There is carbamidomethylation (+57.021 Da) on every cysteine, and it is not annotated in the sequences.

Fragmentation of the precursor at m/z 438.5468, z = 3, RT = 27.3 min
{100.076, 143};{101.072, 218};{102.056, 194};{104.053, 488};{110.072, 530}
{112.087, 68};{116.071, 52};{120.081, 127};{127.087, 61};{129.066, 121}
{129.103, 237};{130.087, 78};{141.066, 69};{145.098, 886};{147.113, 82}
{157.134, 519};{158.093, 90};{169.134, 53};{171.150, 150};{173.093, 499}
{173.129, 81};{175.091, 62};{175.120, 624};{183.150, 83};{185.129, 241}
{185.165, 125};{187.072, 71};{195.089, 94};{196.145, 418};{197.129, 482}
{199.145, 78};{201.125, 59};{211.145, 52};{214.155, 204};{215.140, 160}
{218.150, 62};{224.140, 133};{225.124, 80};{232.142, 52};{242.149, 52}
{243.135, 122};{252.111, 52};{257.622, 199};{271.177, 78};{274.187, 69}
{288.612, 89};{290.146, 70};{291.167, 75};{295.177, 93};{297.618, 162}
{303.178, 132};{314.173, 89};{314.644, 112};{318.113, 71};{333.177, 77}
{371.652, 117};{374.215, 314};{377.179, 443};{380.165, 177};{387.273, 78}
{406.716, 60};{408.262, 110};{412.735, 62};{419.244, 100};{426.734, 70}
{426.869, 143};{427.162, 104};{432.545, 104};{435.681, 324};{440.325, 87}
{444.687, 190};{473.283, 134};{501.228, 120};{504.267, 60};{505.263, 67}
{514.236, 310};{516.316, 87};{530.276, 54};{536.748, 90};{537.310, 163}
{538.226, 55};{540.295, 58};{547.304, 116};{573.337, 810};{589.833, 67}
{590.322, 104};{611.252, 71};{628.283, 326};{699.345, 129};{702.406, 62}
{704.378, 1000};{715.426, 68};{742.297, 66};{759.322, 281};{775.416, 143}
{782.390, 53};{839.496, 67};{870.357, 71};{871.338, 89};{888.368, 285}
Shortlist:
1. QLALEMNHSDR (0.99)
Error: -0.6 ppm
Bonds covered: 9 of 10
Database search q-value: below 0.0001
Residues the ladder does not order: Q1-L2
Ion assignments: 175.120 is y1, 290.146 is y2, 377.179 is y3, 514.236 is y4, 257.622 is y4^2+, 628.283 is y5, 314.644 is y5^2+, 759.322 is y6, 380.165 is y6^2+, 888.368 is y7, 444.687 is y7^2+, 501.228 is y8^2+, 536.748 is y9^2+, 242.149 is b2, 158.093 is y1-17, 611.252 is y5-17, 742.297 is y6-17, 371.652 is y6-17^2+, 870.357 is y7-18, 871.338 is y7-17, 435.681 is y7-18^2+, 224.140 is b2-18, 225.124 is b2-17, 295.177 is b3-18, 408.262 is b4-18, 537.310 is b5-18, 782.390 is b7-18, 101.072 is a1, 214.155 is a2, 432.545 is p-18^3+, 314.173 is internal-ALE, 102.056 is Imm-E, 104.053 is Imm-M, 110.072 is Imm-H, 112.087 is Imm-R-17

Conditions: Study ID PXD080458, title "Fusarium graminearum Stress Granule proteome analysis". The analysed material came from Fusarium graminearum. Recorded for this sample: extract: stress granule-enriched fraction. Proteins were proteolysed with trypsin. Run on Q Exactive.